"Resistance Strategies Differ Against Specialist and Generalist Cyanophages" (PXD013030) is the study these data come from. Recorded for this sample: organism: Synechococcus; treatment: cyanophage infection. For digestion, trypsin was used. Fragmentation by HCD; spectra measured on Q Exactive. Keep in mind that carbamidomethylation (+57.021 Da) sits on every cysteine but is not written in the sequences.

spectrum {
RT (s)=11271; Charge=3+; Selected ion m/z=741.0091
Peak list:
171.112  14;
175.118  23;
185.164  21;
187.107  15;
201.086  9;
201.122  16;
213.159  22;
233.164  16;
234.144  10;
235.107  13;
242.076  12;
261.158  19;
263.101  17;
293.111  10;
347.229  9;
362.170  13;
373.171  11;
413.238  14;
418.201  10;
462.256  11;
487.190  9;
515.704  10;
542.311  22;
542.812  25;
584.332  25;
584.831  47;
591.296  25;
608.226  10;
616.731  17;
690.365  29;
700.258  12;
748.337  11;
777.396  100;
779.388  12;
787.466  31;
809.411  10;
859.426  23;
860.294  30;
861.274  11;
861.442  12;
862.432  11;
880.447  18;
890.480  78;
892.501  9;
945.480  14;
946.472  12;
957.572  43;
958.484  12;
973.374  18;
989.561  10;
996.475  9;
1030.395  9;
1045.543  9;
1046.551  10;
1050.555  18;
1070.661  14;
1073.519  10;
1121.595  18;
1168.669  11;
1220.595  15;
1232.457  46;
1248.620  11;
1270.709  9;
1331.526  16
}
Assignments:
ion	m/z
y(2)	234.144
y(3)	347.229
y(4)	462.256
y(5)	591.296
y(6)	690.365
y(7)	777.396
y(8)	890.480
y(12)	1248.620
b(6)	700.258
b(7)	860.294
b(8)	973.374
b(8)²⁺	487.190
b(9)	1030.395
b(9)²⁺	515.704
b(11)	1232.457
b(11)²⁺	616.731
b(12)	1331.526
b(11)-NH3²⁺	608.226
internal LGSD	373.171
First choice: DDFHNACLGSDVLSVEDLSK
Confidence in the match: 99%
Other contenders: none found
Mods: only the fixed ones | Calculated mass: 2220.0005 Da | Mass error: +2.2 ppm | Explained intensity: 39% | Cleavages seen: 12 of 19 | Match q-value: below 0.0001 | Neutral mass: 2220.005 Da | Stretches of unproven order: D1-A6, S10-D11, S19-K20